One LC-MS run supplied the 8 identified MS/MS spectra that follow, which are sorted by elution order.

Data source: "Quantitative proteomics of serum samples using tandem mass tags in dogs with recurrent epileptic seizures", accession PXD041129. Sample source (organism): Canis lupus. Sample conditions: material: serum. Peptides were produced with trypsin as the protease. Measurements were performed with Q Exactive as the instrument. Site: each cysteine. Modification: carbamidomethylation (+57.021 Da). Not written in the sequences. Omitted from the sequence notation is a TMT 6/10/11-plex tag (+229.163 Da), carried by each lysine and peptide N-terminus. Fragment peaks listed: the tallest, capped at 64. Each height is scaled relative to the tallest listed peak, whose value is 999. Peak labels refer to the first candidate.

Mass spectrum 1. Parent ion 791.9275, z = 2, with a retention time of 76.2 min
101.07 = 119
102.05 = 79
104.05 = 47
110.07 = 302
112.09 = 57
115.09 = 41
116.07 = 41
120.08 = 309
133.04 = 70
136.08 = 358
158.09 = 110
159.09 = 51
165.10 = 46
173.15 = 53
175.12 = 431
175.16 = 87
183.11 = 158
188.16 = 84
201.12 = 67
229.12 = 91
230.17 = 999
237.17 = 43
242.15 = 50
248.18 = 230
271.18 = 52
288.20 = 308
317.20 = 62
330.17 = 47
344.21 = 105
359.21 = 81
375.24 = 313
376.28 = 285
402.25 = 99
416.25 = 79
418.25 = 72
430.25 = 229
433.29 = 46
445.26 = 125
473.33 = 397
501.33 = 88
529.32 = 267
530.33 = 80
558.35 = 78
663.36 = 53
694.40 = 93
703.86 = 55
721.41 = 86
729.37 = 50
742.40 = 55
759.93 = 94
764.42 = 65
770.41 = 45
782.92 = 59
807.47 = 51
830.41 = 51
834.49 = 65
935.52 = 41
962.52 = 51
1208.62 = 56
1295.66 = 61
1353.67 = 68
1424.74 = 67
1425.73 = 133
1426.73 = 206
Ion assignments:
ion	m/z
y1 +R	175.12
y2 +L	288.20
y3 +S	375.24
b1 +N	344.21
b2 +T	445.26
b3 +L	558.35
b4 +Y	721.41
b5 +L	834.49
b8 +QMN(+0.98)	1208.62
b9 +S	1295.66
y1-NH3	158.09
y2-NH3	271.18
p-H2O^2	782.92
imm(Q)	101.07
imm(M)	104.05
imm(R-NH3)	112.09
imm(Y)	136.08
intact tag	230.17
Possible sequences:
* NTLYLQMN(+0.98)SLR: 95%

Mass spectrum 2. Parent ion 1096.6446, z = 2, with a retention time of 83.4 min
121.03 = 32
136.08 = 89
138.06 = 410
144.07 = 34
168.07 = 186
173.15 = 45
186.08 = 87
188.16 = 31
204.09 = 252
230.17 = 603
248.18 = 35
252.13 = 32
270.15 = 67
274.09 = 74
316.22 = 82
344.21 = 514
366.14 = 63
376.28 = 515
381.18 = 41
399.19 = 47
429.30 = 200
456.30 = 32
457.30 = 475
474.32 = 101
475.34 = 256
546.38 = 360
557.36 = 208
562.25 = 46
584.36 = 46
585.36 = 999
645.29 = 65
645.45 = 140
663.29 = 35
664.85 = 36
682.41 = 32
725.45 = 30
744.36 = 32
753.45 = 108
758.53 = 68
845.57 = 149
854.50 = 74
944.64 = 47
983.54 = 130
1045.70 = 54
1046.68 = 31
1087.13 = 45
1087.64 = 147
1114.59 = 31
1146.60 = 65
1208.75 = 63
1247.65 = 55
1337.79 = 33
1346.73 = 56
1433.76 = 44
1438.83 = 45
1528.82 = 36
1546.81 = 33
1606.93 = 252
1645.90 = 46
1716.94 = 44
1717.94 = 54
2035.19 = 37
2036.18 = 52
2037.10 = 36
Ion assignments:
ion	m/z
y1 +K	376.28
y2 +V	475.34
y3 +A	546.38
y4 +V	645.45
y5 +L	758.53
y6 +S	845.57
y7 +V	944.64
y9 +YT	1208.75
y10 +E	1337.79
y11 +T	1438.83
y13 +PA	1606.93
b1 +N	344.21
b2 +L	457.30
b3 +Q	585.36
b4 +P	682.41
b5 +A	753.45
b6 +T	854.50
b7 +E	983.54
b8 +Y	1146.60
b9 +T	1247.65
b10 +V	1346.73
b11 +S	1433.76
b13 +LV	1645.90
b14 +A	1716.94
y14-NH3	1717.94
b12-H2O	1528.82
a1	316.22
a2	429.30
a3	557.36
a5	725.45
p-H2O^2	1087.13
p-NH3^2	1087.64
int. PAT-H2O	252.13
int. PAT	270.15
int. PATE	399.19
int. PATEY	562.25
imm(Y)	136.08
intact tag	230.17
Possible sequences:
* NLQPATEYTVSLVAVK with an M+1 precursor: 99%

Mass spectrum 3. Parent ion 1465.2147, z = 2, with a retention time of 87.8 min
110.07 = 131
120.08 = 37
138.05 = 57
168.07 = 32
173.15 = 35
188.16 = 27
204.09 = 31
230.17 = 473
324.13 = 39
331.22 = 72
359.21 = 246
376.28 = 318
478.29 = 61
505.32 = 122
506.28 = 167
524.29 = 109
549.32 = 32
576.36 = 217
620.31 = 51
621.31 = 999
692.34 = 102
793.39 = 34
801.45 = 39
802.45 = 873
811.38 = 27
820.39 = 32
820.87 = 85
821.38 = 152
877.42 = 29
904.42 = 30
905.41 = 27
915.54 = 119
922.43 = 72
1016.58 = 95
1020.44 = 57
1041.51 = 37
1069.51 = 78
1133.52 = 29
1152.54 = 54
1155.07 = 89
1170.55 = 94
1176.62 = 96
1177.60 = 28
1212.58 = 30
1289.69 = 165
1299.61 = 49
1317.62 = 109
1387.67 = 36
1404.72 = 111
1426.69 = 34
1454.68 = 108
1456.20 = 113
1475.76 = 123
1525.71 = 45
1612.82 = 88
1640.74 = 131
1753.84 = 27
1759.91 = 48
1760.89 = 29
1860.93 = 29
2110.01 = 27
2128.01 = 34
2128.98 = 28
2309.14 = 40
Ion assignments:
ion	m/z
y1 +K	376.28
y2 +E	505.32
y3 +A	576.36
y5 +PE	802.45
y6 +L	915.54
y7 +T	1016.58
y8 +C	1176.62
y9 +L	1289.69
y10 +D	1404.72
y11 +A	1475.76
y12 +H	1612.82
y14 +TF	1860.93
y18	2309.14
y18^2	1155.07
y19^2 +N(+0.98)	1212.58
b1 +E	359.21
b2 +F	506.28
b3 +N(+0.98)	621.31
b4 +A	692.34
b5 +E	821.38
b6 +T	922.43
b7 +F	1069.51
b8 +T	1170.55
b9 +F	1317.62
b10 +H	1454.68
b11 +A	1525.71
b12 +D	1640.74
b12^2	820.87
b13 +L	1753.84
b13^2	877.42
b6-H2O	904.42
b6-NH3	905.41
b8-H2O	1152.54
b9-H2O	1299.61
a1	331.22
a2	478.29
a7	1041.51
a10	1426.69
p-H2O^2	1456.20
int. HAD	324.13
imm(H)	110.07
imm(F)	120.08
intact tag	230.17
Possible sequences:
* EFN(+0.98)AETFTFHADLCTLPEAEK: 99%

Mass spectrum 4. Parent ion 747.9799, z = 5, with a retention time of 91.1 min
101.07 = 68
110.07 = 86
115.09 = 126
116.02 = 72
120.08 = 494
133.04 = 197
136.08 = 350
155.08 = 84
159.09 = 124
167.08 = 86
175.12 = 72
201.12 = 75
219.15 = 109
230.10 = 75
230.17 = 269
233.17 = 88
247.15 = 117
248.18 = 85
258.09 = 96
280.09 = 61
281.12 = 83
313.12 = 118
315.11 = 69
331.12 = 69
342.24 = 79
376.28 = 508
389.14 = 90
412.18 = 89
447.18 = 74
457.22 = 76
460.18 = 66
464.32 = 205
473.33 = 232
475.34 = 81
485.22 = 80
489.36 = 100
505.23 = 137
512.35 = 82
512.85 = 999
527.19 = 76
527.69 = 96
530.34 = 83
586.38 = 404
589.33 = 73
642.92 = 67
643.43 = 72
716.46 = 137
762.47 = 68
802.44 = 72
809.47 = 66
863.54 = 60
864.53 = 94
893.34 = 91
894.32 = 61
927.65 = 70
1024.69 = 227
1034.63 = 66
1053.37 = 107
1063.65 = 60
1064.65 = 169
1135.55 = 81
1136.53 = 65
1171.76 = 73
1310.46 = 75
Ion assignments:
ion	m/z
y1 +K	376.28
y2 +P	473.33
y4 +PK	927.65
y4^2	464.32
y5 +P	1024.69
y5^2	512.85
y5^3	342.24
y6 +F	1171.76
y6^2	586.38
y7^2 +I	642.92
y8^2 +F	716.46
y19^3	809.47
b2 +CN(+0.98)	505.23
b5 +CNN	893.34
b6 +C	1053.37
b8 +PC	1310.46
int. PG	155.08
int. VF-CO	219.15
int. CP-CO	230.10
int. VF	247.15
int. CP	258.09
int. CPG	315.11
int. PGCGL	485.22
imm(F)	120.08
imm(C(cam))	133.04
intact tag	230.17
y7^2 iso1	643.43
Possible sequences:
* CN(+0.98)CNNCPCPGCGLLGGPSVFIFPPKPK: 85%

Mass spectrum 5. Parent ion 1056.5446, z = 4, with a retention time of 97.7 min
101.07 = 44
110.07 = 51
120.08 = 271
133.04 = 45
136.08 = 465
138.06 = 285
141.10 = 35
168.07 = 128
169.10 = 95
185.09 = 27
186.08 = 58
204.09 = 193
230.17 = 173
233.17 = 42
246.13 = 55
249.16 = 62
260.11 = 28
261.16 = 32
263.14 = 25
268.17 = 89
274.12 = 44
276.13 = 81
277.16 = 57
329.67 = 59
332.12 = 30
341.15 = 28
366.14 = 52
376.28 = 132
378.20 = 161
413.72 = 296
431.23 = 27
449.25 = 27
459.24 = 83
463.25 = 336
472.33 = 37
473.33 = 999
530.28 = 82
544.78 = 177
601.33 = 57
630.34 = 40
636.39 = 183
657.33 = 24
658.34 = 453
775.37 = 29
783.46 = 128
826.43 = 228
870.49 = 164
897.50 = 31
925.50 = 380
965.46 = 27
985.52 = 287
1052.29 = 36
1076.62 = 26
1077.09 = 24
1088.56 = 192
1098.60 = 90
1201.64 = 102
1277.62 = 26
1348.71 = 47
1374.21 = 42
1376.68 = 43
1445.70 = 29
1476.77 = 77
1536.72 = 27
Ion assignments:
ion	m/z
y1 +K	376.28
y2 +P	473.33
y3 +Y	636.39
y4 +F	783.46
y5 +S	870.49
y6 +N(+0.98)	985.52
y7 +L	1098.60
y23^2	1374.21
b2 +ND	459.24
b3 +A	530.28
b4 +Q	658.34
b6 +PA	826.43
b7 +V	925.50
b8 +Y	1088.56
b9 +L	1201.64
b10 +F	1348.71
b11 +Q	1476.77
a4	630.34
a7	897.50
p-NH3^4	1052.29
int. PA-CO	141.10
int. PA	169.10
int. PS	185.09
int. LF-CO	233.17
int. CL-CO	246.13
int. YL-CO	249.16
int. VC	260.11
int. LF	261.16
int. VY	263.14
int. PAV	268.17
int. CL	274.12
int. FQ	276.13
int. YL	277.16
int. PDQ	341.15
int. PAVY	431.23
imm(Q)	101.07
imm(H)	110.07
imm(F)	120.08
imm(C(cam))	133.04
imm(Y)	136.08
intact tag	230.17
Possible sequences:
* NDAQPAVYLFQPSPDQLHTGSASVVCLLN(+0.98)SFYPK: 90%

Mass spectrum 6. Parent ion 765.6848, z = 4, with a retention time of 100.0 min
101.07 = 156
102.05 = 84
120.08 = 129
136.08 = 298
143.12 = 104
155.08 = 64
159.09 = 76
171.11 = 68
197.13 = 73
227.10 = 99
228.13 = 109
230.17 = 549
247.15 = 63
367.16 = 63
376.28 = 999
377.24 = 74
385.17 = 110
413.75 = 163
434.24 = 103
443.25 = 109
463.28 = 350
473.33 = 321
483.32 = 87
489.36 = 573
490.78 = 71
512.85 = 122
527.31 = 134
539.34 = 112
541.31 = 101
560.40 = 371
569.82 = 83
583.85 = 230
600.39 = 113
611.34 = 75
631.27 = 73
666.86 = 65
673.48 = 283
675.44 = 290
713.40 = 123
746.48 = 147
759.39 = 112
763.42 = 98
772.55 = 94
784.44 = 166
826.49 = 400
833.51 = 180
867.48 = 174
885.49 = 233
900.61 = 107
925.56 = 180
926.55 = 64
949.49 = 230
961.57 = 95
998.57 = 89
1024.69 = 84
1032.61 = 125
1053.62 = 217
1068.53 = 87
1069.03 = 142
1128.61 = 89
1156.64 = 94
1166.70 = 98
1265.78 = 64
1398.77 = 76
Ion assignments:
ion	m/z
y1 +K	376.28
y2 +L	489.36
y3 +A	560.40
y4 +I	673.48
y5 +V	772.55
y6 +Q	900.61
b3 +PGV	483.32
b5 +TE	713.40
b6 +A	784.44
b7 +T	885.49
b8 +I	998.57
b10 +TG	1156.64
b12 +LE	1398.77
b7-H2O	867.48
int. EPGT	385.17
imm(Q)	101.07
imm(E)	102.05
imm(Y)	136.08
intact tag	230.17
Possible sequences:
* PGVTEATITGLEPGTEYTIQVIALK: 99%

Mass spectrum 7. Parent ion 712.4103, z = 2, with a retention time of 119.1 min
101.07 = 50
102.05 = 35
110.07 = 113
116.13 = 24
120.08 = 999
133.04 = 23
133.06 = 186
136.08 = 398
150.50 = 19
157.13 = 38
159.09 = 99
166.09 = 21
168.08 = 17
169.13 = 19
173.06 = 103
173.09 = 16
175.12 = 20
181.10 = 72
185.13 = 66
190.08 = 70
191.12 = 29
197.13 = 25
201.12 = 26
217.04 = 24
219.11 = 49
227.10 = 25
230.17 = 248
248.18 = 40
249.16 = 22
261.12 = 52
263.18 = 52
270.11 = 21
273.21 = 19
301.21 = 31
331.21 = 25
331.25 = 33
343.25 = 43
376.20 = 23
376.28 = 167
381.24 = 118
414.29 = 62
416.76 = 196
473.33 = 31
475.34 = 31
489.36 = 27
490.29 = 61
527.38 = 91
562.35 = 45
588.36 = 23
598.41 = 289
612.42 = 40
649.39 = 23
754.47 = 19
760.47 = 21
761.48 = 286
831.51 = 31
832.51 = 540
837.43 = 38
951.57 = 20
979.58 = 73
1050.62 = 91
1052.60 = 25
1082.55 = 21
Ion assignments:
ion	m/z
y1 +N	133.06
y2 +G	190.08
y3 +A	261.12
b1 +A	301.21
b2 +L	414.29
b3 +L	527.38
b4 +A	598.41
b5 +Y	761.48
b6 +A	832.51
b7 +F	979.58
b8 +A	1050.62
y2-NH3	173.06
a1	273.21
int. LA-CO	157.13
int. LA	185.13
int. AF-CO	191.12
int. AF	219.11
imm(F)	120.08
imm(Y)	136.08
intact tag	230.17
Possible sequences:
* ALLAYAFALAGN: 99%

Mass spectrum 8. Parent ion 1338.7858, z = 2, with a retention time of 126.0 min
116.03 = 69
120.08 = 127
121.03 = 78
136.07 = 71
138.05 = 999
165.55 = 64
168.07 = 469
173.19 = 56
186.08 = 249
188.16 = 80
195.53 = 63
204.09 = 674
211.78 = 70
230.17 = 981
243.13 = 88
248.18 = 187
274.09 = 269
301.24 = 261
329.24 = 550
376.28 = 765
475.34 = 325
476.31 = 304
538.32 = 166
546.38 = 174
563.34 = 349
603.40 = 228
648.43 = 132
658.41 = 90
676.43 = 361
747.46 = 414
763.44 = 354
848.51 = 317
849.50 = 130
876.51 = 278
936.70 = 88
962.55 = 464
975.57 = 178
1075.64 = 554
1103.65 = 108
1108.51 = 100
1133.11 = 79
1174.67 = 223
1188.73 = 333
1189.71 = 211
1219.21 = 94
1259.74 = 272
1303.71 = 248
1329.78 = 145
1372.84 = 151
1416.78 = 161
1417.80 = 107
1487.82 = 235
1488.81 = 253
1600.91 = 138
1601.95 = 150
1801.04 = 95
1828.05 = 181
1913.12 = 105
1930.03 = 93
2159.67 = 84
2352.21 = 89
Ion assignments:
ion	m/z
y1 +K	376.28
y2 +V	475.34
y3 +A	546.38
y4 +G	603.40
y5 +C	763.44
y6 +L	876.51
y7 +V	975.57
y8 +Q	1103.65
y9 +A	1174.67
y10 +E	1303.71
y12 +AI	1487.82
y13 +I	1600.91
y15 +NL	1828.05
b1 +V	329.24
b2 +F	476.31
b3 +S	563.34
b4 +L	676.43
b5 +A	747.46
b6 +T	848.51
b7 +N	962.55
b8 +L	1075.64
b9 +I	1188.73
b10 +A	1259.74
b11 +I	1372.84
b16	1913.12
b4-H2O	658.41
a1	301.24
a4	648.43
p-NH3^2	1329.78
int. IE	243.13
imm(F)	120.08
intact tag	230.17
y12 iso1	1488.81
Possible sequences:
* VFSLATNLIAIEAQVLCGAVK with an M+1 precursor: 99%